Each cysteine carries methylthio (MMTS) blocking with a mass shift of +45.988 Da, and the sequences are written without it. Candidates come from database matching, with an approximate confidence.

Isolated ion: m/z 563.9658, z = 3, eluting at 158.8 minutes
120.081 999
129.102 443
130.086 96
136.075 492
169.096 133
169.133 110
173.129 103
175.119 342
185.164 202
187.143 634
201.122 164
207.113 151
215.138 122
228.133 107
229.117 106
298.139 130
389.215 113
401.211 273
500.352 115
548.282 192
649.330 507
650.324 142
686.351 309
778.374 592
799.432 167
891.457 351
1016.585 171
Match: IGFAPAEILETFPER (0.99)
Modifications: none; Precursor mass error: -1.1 ppm; Bonds covered: 8 of 14; Protein match: Bud site selection protein 14 (BUD14, P27637); Position in protein: 307-321; Species: Saccharomyces cerevisiae; Measured neutral mass: 1688.876 Da; Order not shown by the fragments: I1-A4, P5-E7, P13-E14
Peak assignments:
immonium F	120.081
int. AP	169.096
y1	175.119
int. PAE	298.139
b4	389.215
y3	401.211
y4	548.282
y5	649.330
b7	686.351
y6	778.374
b8	799.432
y7	891.457

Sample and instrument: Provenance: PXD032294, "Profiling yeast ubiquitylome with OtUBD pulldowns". The sample is from Saccharomyces cerevisiae. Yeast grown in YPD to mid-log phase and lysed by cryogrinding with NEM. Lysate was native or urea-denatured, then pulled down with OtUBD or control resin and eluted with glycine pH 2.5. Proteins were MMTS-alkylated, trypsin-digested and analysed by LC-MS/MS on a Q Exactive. Experimental condition: material: whole cell lysate, affinity pulldown eluate; medium: YPD; time: mid-exponential phase. Digestion was done with trypsin. The mass spectrometer was Q Exactive.